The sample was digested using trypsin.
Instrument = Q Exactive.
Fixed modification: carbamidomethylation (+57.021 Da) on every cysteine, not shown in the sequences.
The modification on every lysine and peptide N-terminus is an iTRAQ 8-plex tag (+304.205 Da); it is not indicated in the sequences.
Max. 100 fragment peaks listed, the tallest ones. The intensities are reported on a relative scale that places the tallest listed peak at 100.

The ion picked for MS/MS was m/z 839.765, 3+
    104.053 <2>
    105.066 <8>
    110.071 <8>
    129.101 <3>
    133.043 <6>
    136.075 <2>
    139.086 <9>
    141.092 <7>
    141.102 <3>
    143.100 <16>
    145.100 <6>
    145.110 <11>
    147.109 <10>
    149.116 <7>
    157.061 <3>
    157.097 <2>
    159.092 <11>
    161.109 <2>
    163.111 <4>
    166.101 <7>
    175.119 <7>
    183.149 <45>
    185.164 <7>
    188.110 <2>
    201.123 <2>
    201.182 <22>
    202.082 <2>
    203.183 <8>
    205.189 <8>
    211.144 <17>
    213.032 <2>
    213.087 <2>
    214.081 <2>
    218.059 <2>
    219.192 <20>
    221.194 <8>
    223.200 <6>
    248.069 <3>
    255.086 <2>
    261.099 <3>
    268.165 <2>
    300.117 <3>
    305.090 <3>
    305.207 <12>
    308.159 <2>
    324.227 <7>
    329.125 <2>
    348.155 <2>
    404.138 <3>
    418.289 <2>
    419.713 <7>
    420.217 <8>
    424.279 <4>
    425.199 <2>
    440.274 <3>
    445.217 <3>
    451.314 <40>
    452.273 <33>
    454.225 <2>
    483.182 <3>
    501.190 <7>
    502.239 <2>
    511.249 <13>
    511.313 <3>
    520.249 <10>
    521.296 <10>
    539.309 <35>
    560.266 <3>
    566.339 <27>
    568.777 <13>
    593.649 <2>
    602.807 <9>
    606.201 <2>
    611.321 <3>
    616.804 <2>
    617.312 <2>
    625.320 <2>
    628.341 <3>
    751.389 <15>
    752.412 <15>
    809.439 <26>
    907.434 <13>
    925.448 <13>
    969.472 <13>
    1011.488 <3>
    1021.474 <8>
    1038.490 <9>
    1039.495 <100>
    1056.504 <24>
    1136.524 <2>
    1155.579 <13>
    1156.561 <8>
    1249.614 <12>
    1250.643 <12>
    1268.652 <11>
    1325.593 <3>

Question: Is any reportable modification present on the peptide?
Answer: Yes. To report: deamidation on N4.

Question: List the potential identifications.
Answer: FSPN[Deamidated]SSNPIIVSCGWDK
Chance of being right: 98%
Alternatives: n/a

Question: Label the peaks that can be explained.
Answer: 451.31 (y1) | 566.34 (y2) | 752.41 (y3) | 809.44 (y4) | 969.47 (y5) | 1056.50 (y6) | 1155.58 (y7) | 1268.65 (y8) | 452.27 (b1) | 539.31 (b2) | 751.39 (b4) | 925.45 (b6) | 1039.50 (b7) | 1136.52 (b8) | 1249.61 (b9) | 1038.49 (y6-H2O) | 520.25 (y6-NH3²⁺) | 1250.64 (y8-H2O) | 521.30 (b2-H2O) | 907.43 (b6-H2O) | 1021.47 (b7-H2O) | 424.28 (a1) | 511.31 (a2) | 183.15 (int PI-CO) | 202.08 (int SN) | 211.14 (int PI) | 213.09 (int PN[Deamidated]) | 218.06 (int CG) | 248.07 (int SC) | 300.12 (int SPN[Deamidated]) | 305.09 (int SCG) | 324.23 (int PII) | 404.14 (int CGW) | 501.19 (int PN[Deamidated]SSN) | 133.04 (C(cam) immonium) | 159.09 (W immonium)